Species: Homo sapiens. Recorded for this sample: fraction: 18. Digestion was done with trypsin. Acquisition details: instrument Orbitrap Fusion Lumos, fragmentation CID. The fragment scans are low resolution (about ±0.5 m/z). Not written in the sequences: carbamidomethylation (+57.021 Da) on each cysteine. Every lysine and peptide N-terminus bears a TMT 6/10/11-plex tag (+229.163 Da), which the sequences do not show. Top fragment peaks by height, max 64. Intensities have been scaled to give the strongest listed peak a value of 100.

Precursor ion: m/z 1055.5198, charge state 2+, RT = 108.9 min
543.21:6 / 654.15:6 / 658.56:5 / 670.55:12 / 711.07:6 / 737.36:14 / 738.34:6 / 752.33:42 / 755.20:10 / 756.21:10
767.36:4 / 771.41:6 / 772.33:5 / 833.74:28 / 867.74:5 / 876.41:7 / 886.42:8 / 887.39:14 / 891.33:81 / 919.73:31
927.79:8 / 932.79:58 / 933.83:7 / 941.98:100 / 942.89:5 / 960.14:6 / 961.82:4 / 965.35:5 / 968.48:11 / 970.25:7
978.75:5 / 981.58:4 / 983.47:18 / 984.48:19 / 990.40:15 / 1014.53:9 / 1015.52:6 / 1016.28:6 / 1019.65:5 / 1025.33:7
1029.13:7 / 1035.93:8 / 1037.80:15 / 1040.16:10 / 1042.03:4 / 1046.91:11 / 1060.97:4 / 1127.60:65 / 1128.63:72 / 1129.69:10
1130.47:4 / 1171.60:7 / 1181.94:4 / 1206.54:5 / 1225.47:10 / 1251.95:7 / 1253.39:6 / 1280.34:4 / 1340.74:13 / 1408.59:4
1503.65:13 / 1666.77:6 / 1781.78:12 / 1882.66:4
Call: HYQLDQLPDYYDTPL - 99%
Chemical formula: C95[13C]4H141N20[15N]O30
Monoisotopic mass: 2109.0258 Da
Precursor error: -0.3 ppm
Intensity explained: 30%
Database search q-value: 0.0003
Organism: Homo sapiens
Residues whose order the peaks leave open: H1-Q3, L4-Q6, P8-D9, T13-L15
Fragment annotation: 658.56 b3 | 670.55 b9^2 | 752.33 b10^2 | 833.74 b11^2 | 886.42 y7 or b5 | 891.33 b12^2 | 965.35 y8-H2O | 983.47 y8 | 1014.53 b6 | 1015.52 b6 iso1 | 1127.60 b7